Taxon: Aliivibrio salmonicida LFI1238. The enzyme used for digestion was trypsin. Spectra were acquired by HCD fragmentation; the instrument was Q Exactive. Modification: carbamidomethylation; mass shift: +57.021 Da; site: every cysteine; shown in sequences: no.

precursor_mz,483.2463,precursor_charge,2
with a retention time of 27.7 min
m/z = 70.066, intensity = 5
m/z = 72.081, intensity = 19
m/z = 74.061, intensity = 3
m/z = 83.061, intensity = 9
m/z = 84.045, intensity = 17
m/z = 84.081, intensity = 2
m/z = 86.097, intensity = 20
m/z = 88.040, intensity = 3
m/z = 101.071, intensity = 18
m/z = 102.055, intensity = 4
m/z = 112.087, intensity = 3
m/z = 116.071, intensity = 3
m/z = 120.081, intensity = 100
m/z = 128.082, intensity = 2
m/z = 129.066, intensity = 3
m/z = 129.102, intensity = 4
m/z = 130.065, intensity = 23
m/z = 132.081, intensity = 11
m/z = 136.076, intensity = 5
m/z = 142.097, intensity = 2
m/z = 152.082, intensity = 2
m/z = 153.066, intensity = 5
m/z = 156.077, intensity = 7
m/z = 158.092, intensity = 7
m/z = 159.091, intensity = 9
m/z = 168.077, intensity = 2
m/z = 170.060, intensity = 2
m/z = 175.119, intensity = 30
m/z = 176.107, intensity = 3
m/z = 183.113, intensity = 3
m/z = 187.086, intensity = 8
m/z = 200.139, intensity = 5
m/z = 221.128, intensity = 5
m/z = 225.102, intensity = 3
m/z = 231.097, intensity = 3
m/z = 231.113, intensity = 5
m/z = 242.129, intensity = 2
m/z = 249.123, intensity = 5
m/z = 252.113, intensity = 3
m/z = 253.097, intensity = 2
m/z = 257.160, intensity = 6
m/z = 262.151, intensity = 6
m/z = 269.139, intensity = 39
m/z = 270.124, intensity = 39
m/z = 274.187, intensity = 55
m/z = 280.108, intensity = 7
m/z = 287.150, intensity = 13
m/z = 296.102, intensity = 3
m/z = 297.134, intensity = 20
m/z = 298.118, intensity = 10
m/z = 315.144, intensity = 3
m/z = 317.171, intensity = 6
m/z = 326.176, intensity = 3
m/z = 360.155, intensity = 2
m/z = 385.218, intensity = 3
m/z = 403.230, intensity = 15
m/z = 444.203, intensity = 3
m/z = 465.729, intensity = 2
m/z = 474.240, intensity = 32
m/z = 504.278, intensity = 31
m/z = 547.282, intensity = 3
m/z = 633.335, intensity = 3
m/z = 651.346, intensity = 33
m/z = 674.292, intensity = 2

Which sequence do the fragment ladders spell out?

Precursor at m/z 483.2463 and 2+, hence neutral mass 964.478 Da.

For the y series, read from the C-terminus and start from water plus a proton (19.018):
y1 175.119: +156.101 = R
y2 274.187: +99.068 = V
y3 403.230: +129.043 = E
y4 504.278: +101.048 = T
y5 651.346: +147.068 = F
Final y -> MH+: 314.14 = tentatively Q + W, order unknown

So far the sequence reads <314.14>FTEVR, with masses in place of the unread parts.

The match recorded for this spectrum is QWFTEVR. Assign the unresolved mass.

QW weighs 314.138, for the gap of 314.14.
Total: 964.477 Da calculated, 964.478 Da from the precursor.

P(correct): 99%
Annotated peaks:
72.08: immonium V
74.06: immonium T
84.05: immonium E-H2O
101.07: a1
102.06: immonium E
112.09: immonium R-NH3
120.08: immonium F
158.09: y1-NH3
159.09: immonium W
175.12: y1
221.13: int FT-CO
231.10: int TE
231.11: int FT-H2O
249.12: int FT
257.16: y2-NH3
274.19: y2
287.15: a2
297.13: b2-H2O
298.12: b2-NH3
315.14: b2
317.17: y5-H2O 2+
326.18: y5 2+
385.22: y3-H2O
403.23: y3
444.20: b3-H2O
474.24: p-H2O 2+
504.28: y4
633.34: y5-H2O
651.35: y5
674.29: b5-H2O